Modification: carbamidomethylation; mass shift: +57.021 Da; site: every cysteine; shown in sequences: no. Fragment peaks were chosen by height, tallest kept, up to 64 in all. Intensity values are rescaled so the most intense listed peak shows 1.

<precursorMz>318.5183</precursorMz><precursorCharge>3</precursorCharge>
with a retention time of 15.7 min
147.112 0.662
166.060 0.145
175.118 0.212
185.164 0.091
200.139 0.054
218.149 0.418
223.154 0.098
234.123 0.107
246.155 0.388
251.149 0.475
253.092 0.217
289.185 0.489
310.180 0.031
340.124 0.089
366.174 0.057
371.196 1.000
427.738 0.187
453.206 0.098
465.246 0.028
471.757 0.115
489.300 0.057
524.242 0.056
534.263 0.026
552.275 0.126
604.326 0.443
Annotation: 147.11 [y1+ +K], 218.15 [y2+ +A], 289.19 [y3+ +A], 489.30 [y5+ +SL], 604.33 [y6+ +D], 371.20 [y7++ +H], 427.74 [y8++ +L], 465.25 [b4+], 552.28 [b5+ +S], 200.14 [y2-H2O+], 534.26 [b5-H2O+], 185.16 [a2+], 223.15 [internal-LH-CO], 251.15 [internal-LH], 253.09 [internal-HD], 340.12 [internal-HDS], 366.17 [internal-LHD], 453.21 [internal-LHDS]
Match: VLHDSLAAK (0.99)
Precursor error: -1.2 ppm | Intensity explained: 81% | Backbone bonds with an ion: 8 of 8 | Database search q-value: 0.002 | Precursor neutral mass: 952.533 Da

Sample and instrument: Sample conditions: organism: Homo sapiens; material: dental calculus (ancient). Proteins were cut into peptides with trypsin. For these measurements the instrument was Q Exactive HF.